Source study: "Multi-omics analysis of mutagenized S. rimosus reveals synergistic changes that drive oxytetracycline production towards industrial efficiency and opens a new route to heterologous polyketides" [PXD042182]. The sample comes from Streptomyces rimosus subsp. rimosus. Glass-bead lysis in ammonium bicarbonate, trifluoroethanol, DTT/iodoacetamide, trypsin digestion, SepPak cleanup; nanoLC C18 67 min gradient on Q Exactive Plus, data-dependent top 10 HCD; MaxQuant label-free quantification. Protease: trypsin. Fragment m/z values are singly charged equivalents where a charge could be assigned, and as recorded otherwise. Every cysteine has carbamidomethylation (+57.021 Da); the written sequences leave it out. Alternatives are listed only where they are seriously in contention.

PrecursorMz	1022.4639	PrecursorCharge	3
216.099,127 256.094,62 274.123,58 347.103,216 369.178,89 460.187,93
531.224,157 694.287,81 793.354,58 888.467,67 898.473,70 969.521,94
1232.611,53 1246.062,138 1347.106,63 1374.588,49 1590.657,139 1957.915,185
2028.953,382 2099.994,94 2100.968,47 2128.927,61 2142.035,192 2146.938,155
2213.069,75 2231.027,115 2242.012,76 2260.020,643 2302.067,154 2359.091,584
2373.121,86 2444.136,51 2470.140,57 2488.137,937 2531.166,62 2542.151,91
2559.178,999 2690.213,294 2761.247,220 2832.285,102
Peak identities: b22 (2559.178), b21 (2488.137), b19 (2260.020), b20 (2359.091), b23 (2690.213), b24 (2761.247), b3 (347.103), b5 (531.224), b18 (2146.938), b13 (1590.657), y3-H2O (216.099), b25 (2832.285), b4 (460.187), b22-NH3 (2542.151), b6 (694.287), b19-H2O (2242.012), a22 (2531.166), b18-H2O (2128.927), internal-CL (274.123), b7 (793.354), b21-H2O (2470.140), b11 (1374.588)
Potential peptides: {"DACLAYVEEHWTDMRPATLVEAMAAAGS": "very strong"}
Modified residues: only the fixed ones | Elemental formula: C131H201N35O44S3 | Calculated monoisotopic mass: 3064.3729 Da | Bond coverage: 15 of 27 | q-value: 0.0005